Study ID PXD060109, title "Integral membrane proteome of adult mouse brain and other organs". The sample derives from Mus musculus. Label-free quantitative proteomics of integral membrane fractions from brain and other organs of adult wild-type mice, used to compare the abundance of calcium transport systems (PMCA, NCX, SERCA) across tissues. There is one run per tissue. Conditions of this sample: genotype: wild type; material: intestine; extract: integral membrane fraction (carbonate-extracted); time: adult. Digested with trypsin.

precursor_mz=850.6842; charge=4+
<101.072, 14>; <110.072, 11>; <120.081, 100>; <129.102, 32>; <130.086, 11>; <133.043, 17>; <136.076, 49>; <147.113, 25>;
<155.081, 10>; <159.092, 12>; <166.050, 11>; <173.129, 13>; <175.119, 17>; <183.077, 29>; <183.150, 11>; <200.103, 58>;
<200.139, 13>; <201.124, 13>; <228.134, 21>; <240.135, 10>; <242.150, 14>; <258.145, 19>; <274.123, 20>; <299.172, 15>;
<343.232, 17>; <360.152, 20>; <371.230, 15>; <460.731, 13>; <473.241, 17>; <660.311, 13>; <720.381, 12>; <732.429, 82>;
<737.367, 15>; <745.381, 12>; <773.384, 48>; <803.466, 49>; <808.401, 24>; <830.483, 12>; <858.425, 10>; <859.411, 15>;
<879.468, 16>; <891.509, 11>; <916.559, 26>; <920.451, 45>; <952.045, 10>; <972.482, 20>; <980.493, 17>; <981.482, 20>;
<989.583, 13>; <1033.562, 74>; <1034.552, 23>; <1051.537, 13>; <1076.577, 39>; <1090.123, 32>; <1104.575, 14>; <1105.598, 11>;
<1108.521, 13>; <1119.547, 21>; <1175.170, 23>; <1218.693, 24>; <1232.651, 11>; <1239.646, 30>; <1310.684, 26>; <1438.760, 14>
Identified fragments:
m/z 147.113: y1 +K
m/z 732.429: y6
m/z 803.466: y7 +A
m/z 916.559: y8 +L
m/z 1076.577: y9 +C(+57.02)
m/z 1239.646: y10 +Y
m/z 1310.684: y11 +A
m/z 1438.760: y12 +Q
m/z 200.103: b2 +AQ
m/z 972.482: b9
m/z 1119.547: b10 +F
m/z 129.102: y1-H2O
m/z 130.086: y1-NH3
m/z 183.077: b2-NH3
m/z 200.139: NI-CO internal
m/z 228.134: NI internal
m/z 242.150: LQ internal
m/z 274.123: C(+57.02)L internal
m/z 473.241: PFDL internal
m/z 101.072: Q immonium
m/z 120.081: F immonium
m/z 133.043: C(cam) immonium
m/z 136.076: Y immonium
Leading candidate: AQPPSYTNIFIAGC(+57.02)TGGLLQAYC(+57.02)LAPFDLIK (confidence 0.90)
Precursor error: +1.0 ppm
Explained intensity: 50%
Bonds covered: 11 of 30
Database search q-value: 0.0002
Order taken from the database: A1-Q2, P3-I9, I11-L19, P26-I30